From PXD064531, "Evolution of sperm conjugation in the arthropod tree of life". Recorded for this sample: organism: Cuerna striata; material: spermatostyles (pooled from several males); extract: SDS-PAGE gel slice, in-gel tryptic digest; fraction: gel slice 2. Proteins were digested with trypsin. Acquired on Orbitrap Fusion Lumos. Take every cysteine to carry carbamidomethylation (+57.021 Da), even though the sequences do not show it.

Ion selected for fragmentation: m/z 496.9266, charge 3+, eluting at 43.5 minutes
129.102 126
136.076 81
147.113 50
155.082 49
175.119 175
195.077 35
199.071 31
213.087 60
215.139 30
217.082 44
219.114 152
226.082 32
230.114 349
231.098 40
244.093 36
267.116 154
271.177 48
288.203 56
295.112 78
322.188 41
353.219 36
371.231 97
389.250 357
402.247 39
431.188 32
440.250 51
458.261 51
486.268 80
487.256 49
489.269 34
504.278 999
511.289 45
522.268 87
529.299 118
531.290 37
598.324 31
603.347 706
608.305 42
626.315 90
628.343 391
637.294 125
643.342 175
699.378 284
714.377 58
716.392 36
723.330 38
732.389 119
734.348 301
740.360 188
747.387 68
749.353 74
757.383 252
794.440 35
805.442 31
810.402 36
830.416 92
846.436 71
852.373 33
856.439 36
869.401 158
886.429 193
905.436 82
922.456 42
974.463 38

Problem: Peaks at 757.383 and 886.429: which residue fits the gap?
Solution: Gap 129.046: glutamate (E), residue mass 129.043.

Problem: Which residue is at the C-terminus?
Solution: Arginine, symbol R.

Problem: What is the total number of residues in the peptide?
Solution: Peptide length = 13 residues.

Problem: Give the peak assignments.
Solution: 175.119 is y1, 288.203 is y2, 389.250 is y3, 504.278 is y4, 603.347 is y5, 732.389 is y6, 846.436 is y7, 371.231 is b3, 458.261 is b4, 529.299 is b5, 643.342 is b6, 757.383 is b7, 886.429 is b8, 271.177 is y2-NH3, 486.268 is y4-H2O, 487.256 is y4-NH3, 714.377 is y6-H2O, 353.219 is b3-H2O, 440.250 is b4-H2O, 511.289 is b5-H2O, 626.315 is b6-NH3, 740.360 is b7-NH3, 869.401 is b8-NH3, 199.071 is internal ES-H2O, 215.139 is internal TL, 217.082 is internal ES, 226.082 is internal NE-H2O, 244.093 is internal NE

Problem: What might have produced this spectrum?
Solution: KLESANNEVDTLR (99%)